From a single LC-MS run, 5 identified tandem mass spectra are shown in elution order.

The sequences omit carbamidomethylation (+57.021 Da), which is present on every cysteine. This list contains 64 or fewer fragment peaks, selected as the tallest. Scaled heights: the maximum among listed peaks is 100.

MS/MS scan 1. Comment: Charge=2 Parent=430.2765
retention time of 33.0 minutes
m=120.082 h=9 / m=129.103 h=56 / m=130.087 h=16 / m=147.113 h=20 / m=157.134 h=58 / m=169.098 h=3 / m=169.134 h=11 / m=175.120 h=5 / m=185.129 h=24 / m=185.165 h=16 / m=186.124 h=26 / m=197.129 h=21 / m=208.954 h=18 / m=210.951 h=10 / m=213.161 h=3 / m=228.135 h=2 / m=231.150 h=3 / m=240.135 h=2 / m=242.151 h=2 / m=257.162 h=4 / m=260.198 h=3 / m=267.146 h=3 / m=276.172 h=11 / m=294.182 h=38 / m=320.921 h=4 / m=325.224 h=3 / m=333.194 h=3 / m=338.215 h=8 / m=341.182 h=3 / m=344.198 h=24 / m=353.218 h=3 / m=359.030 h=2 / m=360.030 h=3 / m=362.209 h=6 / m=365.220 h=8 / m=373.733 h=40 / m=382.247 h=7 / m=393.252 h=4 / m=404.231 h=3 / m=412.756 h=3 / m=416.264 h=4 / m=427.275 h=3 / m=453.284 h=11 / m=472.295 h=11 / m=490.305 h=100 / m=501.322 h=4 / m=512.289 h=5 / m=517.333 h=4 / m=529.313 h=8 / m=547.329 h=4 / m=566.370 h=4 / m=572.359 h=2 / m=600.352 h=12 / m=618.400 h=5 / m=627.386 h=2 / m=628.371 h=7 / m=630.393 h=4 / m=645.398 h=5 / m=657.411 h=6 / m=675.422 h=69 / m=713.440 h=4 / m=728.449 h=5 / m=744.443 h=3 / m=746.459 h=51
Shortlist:
#1 LAGKPVFK	0.99
Modifications: none
Matched intensity: 78%
Neutral mass: 858.538 Da
What each peak is: 147.113 -> y1 | 294.182 -> y2 | 393.252 -> y3 | 490.305 -> y4 | 618.400 -> y5 | 675.422 -> y6 | 338.215 -> y6²⁺ | 746.459 -> y7 | 373.733 -> y7²⁺ | 185.129 -> b2 | 242.151 -> b3 | 566.370 -> b6 | 713.440 -> b7 | 129.103 -> y1-H2O | 130.087 -> y1-NH3 | 276.172 -> y2-H2O | 472.295 -> y4-H2O | 365.220 -> y7-NH3²⁺ | 353.218 -> b4-NH3 | 157.134 -> a2 | 169.134 -> int PV-CO | 186.124 -> int GK | 197.129 -> int PV | 257.162 -> int AGK | 325.224 -> int KPV | 344.198 -> int PVF | 382.247 -> int GKPV | 120.082 -> immonium F

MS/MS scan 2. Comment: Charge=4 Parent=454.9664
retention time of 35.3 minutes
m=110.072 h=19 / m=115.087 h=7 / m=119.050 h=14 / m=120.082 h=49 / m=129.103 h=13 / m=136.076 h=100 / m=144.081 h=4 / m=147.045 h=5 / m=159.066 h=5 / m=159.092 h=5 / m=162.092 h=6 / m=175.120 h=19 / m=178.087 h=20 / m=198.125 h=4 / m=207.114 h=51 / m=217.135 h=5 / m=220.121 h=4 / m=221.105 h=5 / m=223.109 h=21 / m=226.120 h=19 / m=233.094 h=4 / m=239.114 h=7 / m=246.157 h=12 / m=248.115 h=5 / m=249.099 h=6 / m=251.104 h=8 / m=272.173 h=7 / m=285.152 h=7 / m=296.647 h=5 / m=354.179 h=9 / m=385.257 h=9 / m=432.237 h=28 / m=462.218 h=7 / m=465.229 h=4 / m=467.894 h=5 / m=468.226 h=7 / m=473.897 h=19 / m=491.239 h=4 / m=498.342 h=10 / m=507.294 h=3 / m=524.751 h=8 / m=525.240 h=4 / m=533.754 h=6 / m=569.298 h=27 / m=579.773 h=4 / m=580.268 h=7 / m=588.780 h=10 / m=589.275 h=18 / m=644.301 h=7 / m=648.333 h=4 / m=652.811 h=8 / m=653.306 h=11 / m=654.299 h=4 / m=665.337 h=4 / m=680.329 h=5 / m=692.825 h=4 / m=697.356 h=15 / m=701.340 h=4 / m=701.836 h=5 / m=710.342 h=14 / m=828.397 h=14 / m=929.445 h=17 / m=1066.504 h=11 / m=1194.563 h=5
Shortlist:
#1 YSFPQQHTMQHWAR	0.99
Modifications: none
Matched intensity: 69%
Neutral mass: 1815.836 Da
What each peak is: 175.120 -> y1 | 246.157 -> y2 | 432.237 -> y3 | 569.298 -> y4 | 285.152 -> y4²⁺ | 697.356 -> y5 | 828.397 -> y6 | 929.445 -> y7 | 465.229 -> y7²⁺ | 1066.504 -> y8 | 533.754 -> y8²⁺ | 1194.563 -> y9 | 710.342 -> y11²⁺ | 473.897 -> y11³⁺ | 251.104 -> b2 | 680.329 -> y5-NH3 | 524.751 -> y8-H2O²⁺ | 525.240 -> y8-NH3²⁺ | 588.780 -> y9-H2O²⁺ | 589.275 -> y9-NH3²⁺ | 652.811 -> y10-H2O²⁺ | 653.306 -> y10-NH3²⁺ | 701.340 -> y11-H2O²⁺ | 233.094 -> b2-H2O | 223.109 -> a2 | 198.125 -> int PQ-CO | 221.105 -> int HT-H2O | 226.120 -> int PQ | 239.114 -> int HT | 354.179 -> int PQQ | 491.239 -> int PQQH | 110.072 -> immonium H | 120.082 -> immonium F | 136.076 -> immonium Y | 159.092 -> immonium W | 701.836 -> y11-H2O²⁺ 13C

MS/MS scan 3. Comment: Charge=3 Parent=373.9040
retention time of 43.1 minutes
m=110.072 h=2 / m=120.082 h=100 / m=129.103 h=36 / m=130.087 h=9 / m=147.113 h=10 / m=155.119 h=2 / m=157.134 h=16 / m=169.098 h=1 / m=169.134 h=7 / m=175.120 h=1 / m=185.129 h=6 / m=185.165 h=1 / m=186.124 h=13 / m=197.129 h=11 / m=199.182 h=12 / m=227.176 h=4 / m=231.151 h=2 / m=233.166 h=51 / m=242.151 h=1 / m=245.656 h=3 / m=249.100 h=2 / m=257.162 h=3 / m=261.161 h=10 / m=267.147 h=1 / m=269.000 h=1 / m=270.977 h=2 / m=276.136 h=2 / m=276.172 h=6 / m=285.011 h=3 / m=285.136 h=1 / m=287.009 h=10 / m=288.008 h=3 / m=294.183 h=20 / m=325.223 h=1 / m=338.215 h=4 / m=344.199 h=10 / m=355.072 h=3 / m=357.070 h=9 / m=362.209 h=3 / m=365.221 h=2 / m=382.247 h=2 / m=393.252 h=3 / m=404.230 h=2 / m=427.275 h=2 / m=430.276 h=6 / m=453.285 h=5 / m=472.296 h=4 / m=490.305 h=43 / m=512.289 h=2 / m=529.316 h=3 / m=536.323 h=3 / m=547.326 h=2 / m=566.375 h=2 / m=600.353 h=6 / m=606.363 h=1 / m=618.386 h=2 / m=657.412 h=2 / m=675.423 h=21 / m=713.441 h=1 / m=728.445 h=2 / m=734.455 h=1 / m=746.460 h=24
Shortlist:
#1 FLLAGKPVFK	0.98
Modifications: none
Matched intensity: 83%
Neutral mass: 1118.690 Da
What each peak is: 147.113 -> y1 | 294.183 -> y2 | 393.252 -> y3 | 197.129 -> y3²⁺ | 490.305 -> y4 | 245.656 -> y4²⁺ | 675.423 -> y6 | 338.215 -> y6²⁺ | 746.460 -> y7 | 430.276 -> y8²⁺ | 261.161 -> b2 | 129.103 -> y1-H2O | 130.087 -> y1-NH3 | 276.172 -> y2-H2O | 472.296 -> y4-H2O | 365.221 -> y7-NH3²⁺ | 427.275 -> b4-H2O | 233.166 -> a2 | 157.134 -> int LA-CO | 185.129 -> int LA | 186.124 -> int GK | 199.182 -> int LL-CO | 227.176 -> int LL | 242.151 -> int LAG | 257.162 -> int AGK | 325.223 -> int KPV | 344.199 -> int PVF | 382.247 -> int GKPV | 120.082 -> immonium F

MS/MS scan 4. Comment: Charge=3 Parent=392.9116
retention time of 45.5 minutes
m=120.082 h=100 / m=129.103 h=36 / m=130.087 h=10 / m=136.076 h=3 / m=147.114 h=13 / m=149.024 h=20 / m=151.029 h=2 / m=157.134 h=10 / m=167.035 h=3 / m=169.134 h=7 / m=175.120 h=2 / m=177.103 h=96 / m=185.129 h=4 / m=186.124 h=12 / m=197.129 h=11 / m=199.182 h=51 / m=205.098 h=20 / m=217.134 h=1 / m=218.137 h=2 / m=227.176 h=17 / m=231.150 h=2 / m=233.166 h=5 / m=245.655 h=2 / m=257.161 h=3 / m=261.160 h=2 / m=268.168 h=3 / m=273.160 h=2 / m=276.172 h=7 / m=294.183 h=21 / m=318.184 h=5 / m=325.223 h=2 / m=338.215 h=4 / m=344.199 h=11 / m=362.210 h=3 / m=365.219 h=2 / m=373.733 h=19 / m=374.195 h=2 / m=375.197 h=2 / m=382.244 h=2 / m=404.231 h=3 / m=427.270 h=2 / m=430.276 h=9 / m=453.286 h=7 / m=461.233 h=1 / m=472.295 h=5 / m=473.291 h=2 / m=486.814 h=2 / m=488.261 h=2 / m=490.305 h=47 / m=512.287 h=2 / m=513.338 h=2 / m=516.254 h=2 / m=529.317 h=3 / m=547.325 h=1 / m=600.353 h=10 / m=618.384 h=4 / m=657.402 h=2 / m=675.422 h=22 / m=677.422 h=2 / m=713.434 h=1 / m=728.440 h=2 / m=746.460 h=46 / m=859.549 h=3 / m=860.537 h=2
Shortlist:
#1 GFLLAGKPVFK	0.99
Modifications: none
Matched intensity: 85%
Neutral mass: 1175.713 Da
What each peak is: 147.114 -> y1 | 294.183 -> y2 | 197.129 -> y3²⁺ | 490.305 -> y4 | 245.655 -> y4²⁺ | 675.422 -> y6 | 338.215 -> y6²⁺ | 746.460 -> y7 | 373.733 -> y7²⁺ | 859.549 -> y8 | 430.276 -> y8²⁺ | 486.814 -> y9²⁺ | 205.098 -> b2 | 318.184 -> b3 | 129.103 -> y1-H2O | 130.087 -> y1-NH3 | 276.172 -> y2-H2O | 472.295 -> y4-H2O | 365.219 -> y7-NH3²⁺ | 177.103 -> a2 | 157.134 -> int LA-CO | 185.129 -> int LA | 186.124 -> int GK | 199.182 -> int LL-CO | 227.176 -> int LL | 233.166 -> int FL-CO | 257.161 -> int AGK | 261.160 -> int FL | 325.223 -> int KPV | 344.199 -> int PVF | 382.244 -> int GKPV | 120.082 -> immonium F

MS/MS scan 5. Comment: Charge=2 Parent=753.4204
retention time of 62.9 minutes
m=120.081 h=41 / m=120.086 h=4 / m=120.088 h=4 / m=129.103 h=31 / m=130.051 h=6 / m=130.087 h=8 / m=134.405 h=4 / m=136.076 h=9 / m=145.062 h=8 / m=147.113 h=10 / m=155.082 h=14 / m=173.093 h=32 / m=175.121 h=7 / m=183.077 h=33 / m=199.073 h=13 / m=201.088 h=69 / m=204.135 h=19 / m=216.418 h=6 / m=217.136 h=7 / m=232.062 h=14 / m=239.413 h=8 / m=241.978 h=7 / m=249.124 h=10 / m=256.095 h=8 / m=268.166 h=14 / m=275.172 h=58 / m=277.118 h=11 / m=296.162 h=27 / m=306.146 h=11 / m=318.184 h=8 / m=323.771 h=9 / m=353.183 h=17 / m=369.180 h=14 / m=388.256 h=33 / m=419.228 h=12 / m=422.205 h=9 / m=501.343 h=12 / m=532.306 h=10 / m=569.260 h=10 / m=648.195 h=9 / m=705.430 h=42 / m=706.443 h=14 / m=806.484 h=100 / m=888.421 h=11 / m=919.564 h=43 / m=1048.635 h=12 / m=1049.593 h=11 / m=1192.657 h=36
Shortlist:
#1 Q[+0.9840]ALGSEITGFLLAGK	0.99
Modifications: deamidation on Q1
Matched intensity: 73%
Neutral mass: 1504.826 Da
What each peak is: 147.113 -> y1 | 204.135 -> y2 | 275.172 -> y3 | 388.256 -> y4 | 501.343 -> y5 | 705.430 -> y7 | 806.484 -> y8 | 919.564 -> y9 | 1192.657 -> y12 | 201.088 -> b2 | 129.103 -> y1-H2O | 130.087 -> y1-NH3 | 183.077 -> b2-H2O | 296.162 -> b3-H2O | 353.183 -> b4-H2O | 569.260 -> b6-H2O | 173.093 -> a2 | 145.062 -> int GS | 306.146 -> int TGF | 318.184 -> int GFL | 419.228 -> int ITGF | 120.081 -> immonium F

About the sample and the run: Source species: Homo sapiens. Precursors were fragmented using HCD.